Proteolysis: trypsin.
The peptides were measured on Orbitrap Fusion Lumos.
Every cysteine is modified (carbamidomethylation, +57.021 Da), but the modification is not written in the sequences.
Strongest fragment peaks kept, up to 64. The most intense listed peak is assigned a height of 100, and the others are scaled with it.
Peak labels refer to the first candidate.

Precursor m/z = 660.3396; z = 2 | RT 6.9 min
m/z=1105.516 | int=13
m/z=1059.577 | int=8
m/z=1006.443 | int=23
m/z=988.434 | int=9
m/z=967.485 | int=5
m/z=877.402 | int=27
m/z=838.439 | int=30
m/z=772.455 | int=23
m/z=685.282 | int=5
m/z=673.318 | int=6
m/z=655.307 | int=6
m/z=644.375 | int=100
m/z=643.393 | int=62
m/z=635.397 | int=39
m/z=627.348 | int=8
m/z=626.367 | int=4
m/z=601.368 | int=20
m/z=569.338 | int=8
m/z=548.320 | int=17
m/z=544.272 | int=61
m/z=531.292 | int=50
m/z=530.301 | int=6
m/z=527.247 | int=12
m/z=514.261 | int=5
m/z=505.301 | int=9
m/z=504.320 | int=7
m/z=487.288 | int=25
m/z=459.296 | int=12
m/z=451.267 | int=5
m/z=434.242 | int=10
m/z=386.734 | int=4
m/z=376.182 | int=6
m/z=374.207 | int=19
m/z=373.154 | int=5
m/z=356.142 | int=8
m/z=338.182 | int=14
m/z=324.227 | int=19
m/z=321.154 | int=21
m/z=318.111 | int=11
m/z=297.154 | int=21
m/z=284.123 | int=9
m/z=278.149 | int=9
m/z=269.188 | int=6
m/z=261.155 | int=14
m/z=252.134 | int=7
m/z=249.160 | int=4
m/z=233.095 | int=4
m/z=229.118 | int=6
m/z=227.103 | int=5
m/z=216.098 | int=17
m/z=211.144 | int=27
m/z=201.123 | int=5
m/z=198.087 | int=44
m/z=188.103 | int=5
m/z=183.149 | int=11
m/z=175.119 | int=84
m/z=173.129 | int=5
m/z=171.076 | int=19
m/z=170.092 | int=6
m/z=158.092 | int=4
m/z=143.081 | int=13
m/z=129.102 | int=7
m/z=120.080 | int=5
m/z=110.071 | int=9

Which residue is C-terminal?
That is arginine (R).

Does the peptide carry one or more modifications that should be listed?
No, none.

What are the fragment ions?
175.119: y1, 635.397: y5, 772.455: y6, 386.734: y6++, 1059.577: y9, 530.301: y9++, 318.111: b3, 685.282: b6, 158.092: y1-NH3, 877.402: b8-H2O, 233.095: a2, 324.227: internal PIL, 110.071: imm. H

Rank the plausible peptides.
MEGMVHPILHR, probability 98%

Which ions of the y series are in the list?
y1, y5, y6 and y9.